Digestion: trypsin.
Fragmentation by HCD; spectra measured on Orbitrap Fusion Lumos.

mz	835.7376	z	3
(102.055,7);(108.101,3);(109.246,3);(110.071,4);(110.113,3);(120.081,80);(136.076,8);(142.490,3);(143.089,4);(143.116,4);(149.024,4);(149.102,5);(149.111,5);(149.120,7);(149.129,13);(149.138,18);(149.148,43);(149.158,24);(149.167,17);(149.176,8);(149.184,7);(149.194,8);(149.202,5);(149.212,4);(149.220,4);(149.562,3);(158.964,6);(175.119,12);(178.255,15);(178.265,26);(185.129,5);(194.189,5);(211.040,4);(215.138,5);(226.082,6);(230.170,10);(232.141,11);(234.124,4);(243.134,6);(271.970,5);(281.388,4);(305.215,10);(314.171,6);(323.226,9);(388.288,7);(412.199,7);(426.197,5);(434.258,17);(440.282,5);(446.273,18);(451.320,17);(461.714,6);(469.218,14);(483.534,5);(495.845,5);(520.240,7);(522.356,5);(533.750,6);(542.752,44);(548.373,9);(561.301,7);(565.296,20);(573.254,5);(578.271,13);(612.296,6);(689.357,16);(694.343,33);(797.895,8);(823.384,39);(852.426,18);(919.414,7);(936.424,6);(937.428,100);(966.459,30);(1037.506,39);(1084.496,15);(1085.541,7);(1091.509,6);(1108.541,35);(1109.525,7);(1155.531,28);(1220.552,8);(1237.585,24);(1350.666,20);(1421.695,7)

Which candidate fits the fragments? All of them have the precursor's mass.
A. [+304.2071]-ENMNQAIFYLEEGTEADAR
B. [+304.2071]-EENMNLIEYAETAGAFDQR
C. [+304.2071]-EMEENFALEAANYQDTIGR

[+304.2071]-EMEENFALEAANYQDTIGR, listed as C. How many b and y ions does each candidate match? 2 for A, 2 for B and 19 for C.

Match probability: 99%
Annotated peaks: 937.428 (b5), 120.081 (imm. F), 823.384 (b4), 1037.506 (y9), 1108.541 (y10), 694.343 (b3), 966.459 (y8), 1155.531 (b7), 1237.585 (y11), 1350.666 (y12), 565.296 (b2), 446.273 (y4), 852.426 (y7), 434.258 (b1), 689.357 (y6), 1084.496 (b6), 175.119 (y1), 232.141 (y2), 305.215 (tag ion), 136.076 (imm. Y), 1220.552 (y11-NH3), 561.301 (y5), 1421.695 (y13), 919.414 (b5-H2O), 102.055 (imm. E), 243.134 (int. LE), 1091.509 (y10-NH3), 314.171 (int. ALE), 215.138 (int. TI), 185.129 (int. AL)